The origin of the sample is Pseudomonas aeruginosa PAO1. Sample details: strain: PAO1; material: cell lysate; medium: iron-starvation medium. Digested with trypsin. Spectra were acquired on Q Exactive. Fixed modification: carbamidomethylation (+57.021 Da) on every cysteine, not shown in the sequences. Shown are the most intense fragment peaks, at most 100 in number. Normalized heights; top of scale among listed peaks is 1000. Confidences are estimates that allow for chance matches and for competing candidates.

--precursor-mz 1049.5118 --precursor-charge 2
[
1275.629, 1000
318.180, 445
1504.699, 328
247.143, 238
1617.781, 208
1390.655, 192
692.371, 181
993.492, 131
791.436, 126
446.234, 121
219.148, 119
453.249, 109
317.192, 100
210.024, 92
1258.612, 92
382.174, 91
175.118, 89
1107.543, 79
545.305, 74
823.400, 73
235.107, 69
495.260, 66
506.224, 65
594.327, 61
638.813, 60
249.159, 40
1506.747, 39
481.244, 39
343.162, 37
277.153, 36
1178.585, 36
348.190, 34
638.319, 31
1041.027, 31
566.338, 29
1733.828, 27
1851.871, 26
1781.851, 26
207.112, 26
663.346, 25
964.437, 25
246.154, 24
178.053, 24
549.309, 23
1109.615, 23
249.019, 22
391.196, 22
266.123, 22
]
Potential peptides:
1. VFAYLNDPANSDVFVEAAR 99%
PTMs: none
Formula: C95H140N24O30
Precursor mass error: -3.7 ppm
Explained intensity: 91%
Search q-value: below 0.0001
Protein: Lipoprotein (PA3698, Q9HXU2)
Residues: 159-177
Species: Pseudomonas aeruginosa
Measured neutral mass: 2097.009 Da
Fragment ions: y_1 at 175.118, internal-AY-CO at 207.112, a_2 at 219.148, internal-AY at 235.107, y_2 at 246.154, b_2 at 247.143, internal-YL-CO at 249.159, internal-YL at 277.153, y_3 at 317.192, b_3 at 318.180, internal-LND at 343.162, internal-AYL at 348.190, internal-FAY at 382.174, internal-YLN at 391.196, y_4 at 446.234, a_4 at 453.249, b_4 at 481.244, internal-FAYL at 495.260, internal-YLND at 506.224, y_5 at 545.305, b_5 at 594.327, y_12²⁺ at 638.319, y_6 at 692.371, y_7 at 791.436, b_7 at 823.400, y_9 at 993.492, y_10 at 1107.543, y_11 at 1178.585, y_12-NH3 at 1258.612, y_12 at 1275.629, y_13 at 1390.655, y_14 at 1504.699, y_15 at 1617.781, b_16 at 1781.851, y_17 at 1851.871